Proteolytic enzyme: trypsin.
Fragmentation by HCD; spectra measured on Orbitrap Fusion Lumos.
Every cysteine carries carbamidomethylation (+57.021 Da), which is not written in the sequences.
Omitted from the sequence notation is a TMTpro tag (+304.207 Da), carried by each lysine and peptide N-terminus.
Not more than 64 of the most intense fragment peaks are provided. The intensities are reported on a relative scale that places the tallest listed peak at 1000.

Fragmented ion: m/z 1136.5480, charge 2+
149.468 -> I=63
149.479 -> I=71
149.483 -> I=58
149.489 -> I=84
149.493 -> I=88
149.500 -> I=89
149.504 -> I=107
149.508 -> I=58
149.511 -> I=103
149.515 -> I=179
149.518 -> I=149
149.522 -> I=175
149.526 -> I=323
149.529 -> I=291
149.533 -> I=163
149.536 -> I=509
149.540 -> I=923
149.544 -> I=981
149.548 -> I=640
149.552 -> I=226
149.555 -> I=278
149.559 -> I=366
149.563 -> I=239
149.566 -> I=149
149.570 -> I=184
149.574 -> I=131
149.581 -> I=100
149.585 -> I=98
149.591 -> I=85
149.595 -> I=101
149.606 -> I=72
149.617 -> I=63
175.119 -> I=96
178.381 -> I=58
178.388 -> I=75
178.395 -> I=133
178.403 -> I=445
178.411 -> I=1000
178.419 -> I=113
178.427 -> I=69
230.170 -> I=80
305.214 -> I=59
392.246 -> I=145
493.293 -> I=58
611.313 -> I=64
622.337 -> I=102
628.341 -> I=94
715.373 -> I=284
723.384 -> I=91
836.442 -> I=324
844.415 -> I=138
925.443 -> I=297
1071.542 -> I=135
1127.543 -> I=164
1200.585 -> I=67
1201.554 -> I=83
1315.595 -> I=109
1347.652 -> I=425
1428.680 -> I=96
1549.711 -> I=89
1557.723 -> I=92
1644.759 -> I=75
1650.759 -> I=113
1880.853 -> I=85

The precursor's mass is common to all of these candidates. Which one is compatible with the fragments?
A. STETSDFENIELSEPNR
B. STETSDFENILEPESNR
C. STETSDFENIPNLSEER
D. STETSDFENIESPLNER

Option D. Series b and y, matched ions: 18 for A, 16 for B, 16 for C and 20 for D.

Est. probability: 0.99
Peak identities: y1+ (175.119), intact tag (305.214), b1+ (392.246), b2+ (493.293), y5-NH3+ (611.313), b3+ (622.337), y5+ (628.341), y6+ (715.373), b4+ (723.384), y7+ (844.415), b6+ (925.443), y9+ (1071.542), prec-H2O++ (1127.543), y10+ (1200.585), b8+ (1201.554), b9+ (1315.595), y11+ (1347.652), b10+ (1428.680), y13+ (1549.711), b11+ (1557.723), b12+ (1644.759), y14+ (1650.759), y16+ (1880.853)